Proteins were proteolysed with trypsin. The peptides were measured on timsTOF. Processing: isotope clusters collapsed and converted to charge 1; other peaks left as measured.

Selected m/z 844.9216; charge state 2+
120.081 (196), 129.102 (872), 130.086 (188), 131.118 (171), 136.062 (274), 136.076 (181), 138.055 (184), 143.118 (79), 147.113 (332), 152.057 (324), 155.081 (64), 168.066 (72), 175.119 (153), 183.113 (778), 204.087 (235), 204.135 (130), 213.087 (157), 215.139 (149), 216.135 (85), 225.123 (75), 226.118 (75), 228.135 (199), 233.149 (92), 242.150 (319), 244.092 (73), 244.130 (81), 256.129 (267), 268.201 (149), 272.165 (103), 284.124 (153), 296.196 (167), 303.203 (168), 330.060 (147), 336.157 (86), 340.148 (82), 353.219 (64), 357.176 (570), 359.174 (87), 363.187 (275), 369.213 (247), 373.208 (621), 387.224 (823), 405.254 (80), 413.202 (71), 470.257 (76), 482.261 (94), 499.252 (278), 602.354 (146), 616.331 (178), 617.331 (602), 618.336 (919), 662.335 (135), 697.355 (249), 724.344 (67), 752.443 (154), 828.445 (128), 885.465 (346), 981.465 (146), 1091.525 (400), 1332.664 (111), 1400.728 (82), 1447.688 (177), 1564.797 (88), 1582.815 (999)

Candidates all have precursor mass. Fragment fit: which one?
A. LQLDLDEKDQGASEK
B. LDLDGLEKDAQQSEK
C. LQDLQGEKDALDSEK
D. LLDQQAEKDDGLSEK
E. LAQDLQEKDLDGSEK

C fits best.

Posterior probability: 0.99
Peak annotations:
129.102: y1-H2O
357.176: b3
1091.525: y10
147.113: y1
242.150: b2
363.187: y3
130.086: y1-NH3
1447.688: y13
662.335: y6
1332.664: y12
340.148: b3-NH3
470.257: b4
225.123: b2-NH3
724.344: y13++